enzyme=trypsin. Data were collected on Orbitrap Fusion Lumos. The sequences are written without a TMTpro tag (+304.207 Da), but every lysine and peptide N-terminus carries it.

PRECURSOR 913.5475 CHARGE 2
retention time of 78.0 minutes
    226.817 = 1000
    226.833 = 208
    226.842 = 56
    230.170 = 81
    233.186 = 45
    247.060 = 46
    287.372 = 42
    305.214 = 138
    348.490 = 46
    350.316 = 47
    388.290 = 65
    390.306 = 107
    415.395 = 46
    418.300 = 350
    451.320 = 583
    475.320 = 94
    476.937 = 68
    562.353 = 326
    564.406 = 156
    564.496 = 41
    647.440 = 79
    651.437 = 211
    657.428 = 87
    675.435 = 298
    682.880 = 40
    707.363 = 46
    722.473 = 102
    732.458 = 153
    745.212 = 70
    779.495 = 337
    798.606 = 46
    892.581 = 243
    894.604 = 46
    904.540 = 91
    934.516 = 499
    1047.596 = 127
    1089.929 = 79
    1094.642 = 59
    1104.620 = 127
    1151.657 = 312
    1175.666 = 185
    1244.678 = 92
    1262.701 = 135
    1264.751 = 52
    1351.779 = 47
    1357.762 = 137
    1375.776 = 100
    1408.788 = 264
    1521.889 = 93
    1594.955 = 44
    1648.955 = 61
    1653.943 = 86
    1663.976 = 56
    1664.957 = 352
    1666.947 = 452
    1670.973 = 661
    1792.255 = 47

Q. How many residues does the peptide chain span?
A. Peptide length = 13 residues.

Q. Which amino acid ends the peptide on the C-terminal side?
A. Lysine [K].

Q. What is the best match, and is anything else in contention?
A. LGSIGSDLGASIK [almost certain]

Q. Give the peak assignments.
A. 451.32 [y1]; 564.41 [y2]; 651.44 [y3]; 722.47 [y4]; 779.50 [y5]; 892.58 [y6]; 1094.64 [y8]; 1151.66 [y9]; 1264.75 [y10]; 1351.78 [y11]; 1408.79 [y12]; 418.30 [b1]; 475.32 [b2]; 562.35 [b3]; 675.44 [b4]; 732.46 [b5]; 934.52 [b7]; 1047.60 [b8]; 1104.62 [b9]; 1175.67 [b10]; 1262.70 [b11]; 1375.78 [b12]; 657.43 [b4-H2O]; 1244.68 [b11-H2O]; 1357.76 [b12-H2O]; 390.31 [a1]; 647.44 [a4]; 904.54 [prec-H2O(2+)]; 305.21 [cleaved tag]

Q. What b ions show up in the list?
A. b1, b2, b3, b4, b5, b7, b8, b9, b10, b11 and b12.